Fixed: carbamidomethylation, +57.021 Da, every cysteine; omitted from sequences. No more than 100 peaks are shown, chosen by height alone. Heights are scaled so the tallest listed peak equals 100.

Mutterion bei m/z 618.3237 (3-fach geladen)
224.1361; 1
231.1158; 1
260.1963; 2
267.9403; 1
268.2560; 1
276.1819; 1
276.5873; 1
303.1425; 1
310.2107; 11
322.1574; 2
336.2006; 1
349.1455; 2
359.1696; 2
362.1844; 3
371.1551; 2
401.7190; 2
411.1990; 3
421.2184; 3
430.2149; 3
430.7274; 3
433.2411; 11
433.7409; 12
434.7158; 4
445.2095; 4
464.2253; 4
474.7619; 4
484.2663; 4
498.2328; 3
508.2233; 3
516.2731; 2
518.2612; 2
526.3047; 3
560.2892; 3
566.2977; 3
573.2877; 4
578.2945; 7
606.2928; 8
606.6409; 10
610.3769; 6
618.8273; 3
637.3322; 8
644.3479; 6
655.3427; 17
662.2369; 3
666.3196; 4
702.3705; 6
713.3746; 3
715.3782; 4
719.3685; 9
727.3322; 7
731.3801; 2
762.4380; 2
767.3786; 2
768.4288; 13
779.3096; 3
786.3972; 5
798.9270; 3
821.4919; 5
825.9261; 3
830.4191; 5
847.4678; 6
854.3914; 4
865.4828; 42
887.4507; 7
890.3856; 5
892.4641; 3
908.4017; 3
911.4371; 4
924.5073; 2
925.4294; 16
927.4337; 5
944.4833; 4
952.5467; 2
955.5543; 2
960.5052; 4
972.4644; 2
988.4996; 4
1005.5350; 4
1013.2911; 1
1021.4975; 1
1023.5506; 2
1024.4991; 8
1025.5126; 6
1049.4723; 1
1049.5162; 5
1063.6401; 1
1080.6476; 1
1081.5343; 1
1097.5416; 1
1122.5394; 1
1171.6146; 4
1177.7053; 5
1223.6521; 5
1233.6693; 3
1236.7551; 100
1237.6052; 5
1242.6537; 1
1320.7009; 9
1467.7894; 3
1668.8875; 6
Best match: WAEKPAFGTPLEEHLK, probability 0.90
Calculated monoisotopic mass: 1851.9519 Da
Error: -1.4 ppm
Bond coverage: 7 of 15
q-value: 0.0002
Peak assignments:
- 260.20: y2
- 359.17: a3
- 433.24: y7^2
- 433.74: y7^2 isotope
- 474.76: y8-H2O^2
- 498.23: b4-NH3
- 526.30: y4
- 606.29: int(PLEEH)
- 637.33: y5-H2O
- 655.34: y5
- 666.32: b6-NH3
- 768.43: y6
- 830.42: b7
- 847.47: y7-H2O
- 865.48: y7
- 887.45: b8
- 988.50: b9
- 1005.54: y9-H2O
- 1023.55: y9
- 1223.65: y11-H2O
- 1320.70: y12-H2O

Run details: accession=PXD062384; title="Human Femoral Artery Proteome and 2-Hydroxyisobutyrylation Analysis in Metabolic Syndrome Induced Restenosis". In terms of species, the sample is from Homo sapiens. Protease for the digest: trypsin. Mass spectrometer: timsTOF Pro. Fragment peaks have been charge-reduced to 1+ wherever their charge could be determined.